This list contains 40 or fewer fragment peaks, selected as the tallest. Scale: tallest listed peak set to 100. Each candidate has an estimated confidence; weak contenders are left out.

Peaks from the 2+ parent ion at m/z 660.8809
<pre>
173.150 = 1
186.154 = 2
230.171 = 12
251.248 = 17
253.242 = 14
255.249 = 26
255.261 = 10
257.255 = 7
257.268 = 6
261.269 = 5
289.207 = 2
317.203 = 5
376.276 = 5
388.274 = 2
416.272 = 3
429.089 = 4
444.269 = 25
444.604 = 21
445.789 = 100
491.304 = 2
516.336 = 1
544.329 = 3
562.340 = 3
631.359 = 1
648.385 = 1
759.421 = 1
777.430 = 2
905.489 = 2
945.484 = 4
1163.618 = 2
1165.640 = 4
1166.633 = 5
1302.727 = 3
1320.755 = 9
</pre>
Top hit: (tmt)-SVQSQADK(tmt)
Estimated probability: 90%
Mods: a TMT 6/10/11-plex tag on the N-terminus and a TMT 6/10/11-plex tag on K8 | Formula: C50[13C]8H99N13[15N]2O19 | Calculated mass: 1319.7451 Da | Precursor mass error: +1.6 ppm | Bond coverage: 7 of 7 | Protein: F-actin-capping protein subunit beta (A0A3Q2DKA6) | Precursor neutral mass: 1319.747 Da | Order not fixed by the main ion series: none
Peak labels:
| m/z | ion |
|---|---|
| 230.171 | intact tag |
| 289.207 | a1 |
| 317.203 | b1 |
| 376.276 | y1 |
| 388.274 | a2 |
| 416.272 | b2 |
| 491.304 | y2 |
| 516.336 | a3 |
| 544.329 | b3 |
| 562.340 | y3 |
| 631.359 | b4 |
| 759.421 | b5 |
| 777.430 | y5 |
| 905.489 | y6 |
| 945.484 | b7 |
| 1320.755 | parent |

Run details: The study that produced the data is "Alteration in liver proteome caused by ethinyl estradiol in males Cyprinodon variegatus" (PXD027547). Derived from Cyprinodon variegatus. Conditions of this sample: run type: fraction series; material: liver; sex: male; TMT mix: 5 ethinyl estradiol 100 ng/L pools and 5 solvent control (DMSO) pools; time: 7 days exposure. Digest: trypsin. Instrument of acquisition: LTQ Orbitrap Elite.